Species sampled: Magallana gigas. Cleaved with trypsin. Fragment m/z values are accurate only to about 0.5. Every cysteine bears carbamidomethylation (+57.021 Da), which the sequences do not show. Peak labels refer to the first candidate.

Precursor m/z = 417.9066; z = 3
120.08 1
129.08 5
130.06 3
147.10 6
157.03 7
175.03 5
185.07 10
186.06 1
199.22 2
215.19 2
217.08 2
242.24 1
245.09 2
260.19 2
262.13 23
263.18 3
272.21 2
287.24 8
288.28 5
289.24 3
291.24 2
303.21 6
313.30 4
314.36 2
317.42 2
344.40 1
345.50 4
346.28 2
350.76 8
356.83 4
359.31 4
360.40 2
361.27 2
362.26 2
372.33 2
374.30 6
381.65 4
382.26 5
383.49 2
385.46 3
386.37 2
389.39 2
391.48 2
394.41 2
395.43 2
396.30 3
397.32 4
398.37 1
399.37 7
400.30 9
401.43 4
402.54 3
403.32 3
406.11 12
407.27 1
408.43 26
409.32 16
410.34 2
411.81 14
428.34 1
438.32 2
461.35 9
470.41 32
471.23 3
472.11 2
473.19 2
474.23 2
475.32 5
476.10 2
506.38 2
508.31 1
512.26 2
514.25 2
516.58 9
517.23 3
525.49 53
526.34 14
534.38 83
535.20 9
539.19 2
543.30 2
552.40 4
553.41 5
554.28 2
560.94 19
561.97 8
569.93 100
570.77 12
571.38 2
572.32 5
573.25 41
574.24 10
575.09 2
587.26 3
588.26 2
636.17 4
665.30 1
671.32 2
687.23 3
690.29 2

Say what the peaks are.
569.93 -> y10++, 534.38 -> y9++, 525.49 -> y9-H2O++, 470.41 -> y8++, 560.94 -> y10-H2O++, 185.07 -> b2+, 461.35 -> y8-H2O++, 147.10 -> y1+, 313.30 -> b3+, 397.32 -> y3+, 398.37 -> y3+ M+1

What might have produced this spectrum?
IAQGLKEDLHK [secure, 98%]

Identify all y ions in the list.
y1, y3, y8, y9 and y10.

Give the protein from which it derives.
Aldehyde dehydrogenase (A0A8W8NDN7), residues 44 to 54; number of other genes with the same peptide: 3.

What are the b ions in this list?
b2 and b3.